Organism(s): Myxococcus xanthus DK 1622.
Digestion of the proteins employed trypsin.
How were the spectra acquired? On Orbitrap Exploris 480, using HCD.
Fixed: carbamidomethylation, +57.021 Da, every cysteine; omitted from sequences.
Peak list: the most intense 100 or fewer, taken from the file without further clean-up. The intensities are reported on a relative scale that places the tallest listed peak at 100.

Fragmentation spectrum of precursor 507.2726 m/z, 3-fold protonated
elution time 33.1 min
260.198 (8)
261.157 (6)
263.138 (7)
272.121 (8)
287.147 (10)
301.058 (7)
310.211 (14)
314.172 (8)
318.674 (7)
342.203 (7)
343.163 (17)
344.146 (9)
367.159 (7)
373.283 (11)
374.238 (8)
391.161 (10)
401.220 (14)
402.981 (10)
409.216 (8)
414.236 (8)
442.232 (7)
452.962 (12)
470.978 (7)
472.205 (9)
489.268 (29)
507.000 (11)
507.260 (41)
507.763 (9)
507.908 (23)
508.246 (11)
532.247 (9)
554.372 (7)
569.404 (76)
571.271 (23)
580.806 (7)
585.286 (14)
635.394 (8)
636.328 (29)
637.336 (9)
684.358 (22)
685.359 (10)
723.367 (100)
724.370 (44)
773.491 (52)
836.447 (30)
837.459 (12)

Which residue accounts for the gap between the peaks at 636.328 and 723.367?
The two peaks differ by 87.039; this matches serine (S), residue mass 87.032.

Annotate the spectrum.
374.24: y3
489.27: y4
636.33: y5
318.67: y5^2
723.37: y6
836.45: y7
343.16: b4
442.23: b5
571.27: b6
684.36: b7
580.81: y10-NH3^2
414.24: a5
314.17: internal-VDV
342.20: internal-VEL
344.15: internal-DVE
391.16: internal-FDQ
637.34: y5+i
685.36: b7+i
724.37: y6+i

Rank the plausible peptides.
AGVDVELLSFDQVK
Match probability: 0.99